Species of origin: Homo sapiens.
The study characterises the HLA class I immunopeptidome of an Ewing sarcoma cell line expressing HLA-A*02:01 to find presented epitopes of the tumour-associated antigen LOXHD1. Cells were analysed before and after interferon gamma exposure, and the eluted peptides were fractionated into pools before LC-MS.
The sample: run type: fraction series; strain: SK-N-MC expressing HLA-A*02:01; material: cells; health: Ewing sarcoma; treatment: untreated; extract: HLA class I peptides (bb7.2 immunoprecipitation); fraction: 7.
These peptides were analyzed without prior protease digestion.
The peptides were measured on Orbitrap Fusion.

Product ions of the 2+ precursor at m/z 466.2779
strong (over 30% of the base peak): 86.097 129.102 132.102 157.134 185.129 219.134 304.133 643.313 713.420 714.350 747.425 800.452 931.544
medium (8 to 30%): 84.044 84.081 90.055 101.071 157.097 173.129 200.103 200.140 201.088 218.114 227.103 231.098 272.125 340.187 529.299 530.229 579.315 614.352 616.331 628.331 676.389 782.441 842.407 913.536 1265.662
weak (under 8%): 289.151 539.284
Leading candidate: ALAKTEVSL
Estimated confidence: 99%
Competing matches: n/a
Chemical formula: C41H74N10O14 | Matched intensity: 62% | Bonds covered: 5 of 8 | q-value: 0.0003 | Species: Homo sapiens | Neutral mass: 930.541 Da | Order not fixed by the main ion series: A1-L2, K4-E6
Ion assignments:
y1 132.10
y2 219.13
y6 676.39
y7 747.43
b2 185.13
b6 614.35
b7 713.42
b8 800.45
b8-H2O 782.44
a2 157.13
precursor 931.54
internal AK 200.14
internal TE 231.10
immonium E-H2O 84.04
immonium K-NH3 84.08
immonium L/I 86.10
Probably mixed in: GVM(+15.99)PEIAQA, charge 2, m/z 466.23; its peaks: y1 90.06, b2 157.10, y2 218.11, y3 289.15, b3 304.13, b5 530.23, y6 628.33, b6 643.31, b7 714.35, b8 842.41